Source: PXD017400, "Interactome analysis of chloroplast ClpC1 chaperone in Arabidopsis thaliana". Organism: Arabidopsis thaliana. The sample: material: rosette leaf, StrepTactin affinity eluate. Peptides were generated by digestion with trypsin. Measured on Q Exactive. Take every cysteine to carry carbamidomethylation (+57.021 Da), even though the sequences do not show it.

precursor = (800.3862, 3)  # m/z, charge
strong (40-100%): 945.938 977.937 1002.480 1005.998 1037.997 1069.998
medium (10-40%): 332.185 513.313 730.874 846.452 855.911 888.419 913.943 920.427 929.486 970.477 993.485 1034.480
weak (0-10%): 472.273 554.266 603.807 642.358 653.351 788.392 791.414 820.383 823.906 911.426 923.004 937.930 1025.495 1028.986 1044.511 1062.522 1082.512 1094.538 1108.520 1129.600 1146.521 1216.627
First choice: FLALDEADRM(ox)LDM(ox)GFEPQIR, 0.99
PTMs: oxidation on M10 and oxidation on M13 | Molecular formula: C104H163N27O34S2 | Calculated monoisotopic mass: 2398.1297 Da | Share of listed intensity explained: 70% | Cleavages seen: 11 of 19 | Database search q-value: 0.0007
Ion assignments:
y4: 513.313
y5: 642.358
y7: 846.452
y8: 993.485
y9: 1108.520
y13²⁺: 820.383
y14²⁺: 855.911
y15²⁺: 920.427
y16²⁺: 977.937
y17²⁺: 1034.480
y18²⁺: 1069.998
y8-CH4SO: 929.486
y9-CH4SO: 1044.511
y14-CH4SO²⁺: 823.906
y15-CH4SO²⁺: 888.419
y15-H2O²⁺: 911.426
y16-CH4SO²⁺: 945.938
y17-CH4SO²⁺: 1002.480
y18-CH4SO²⁺: 1037.997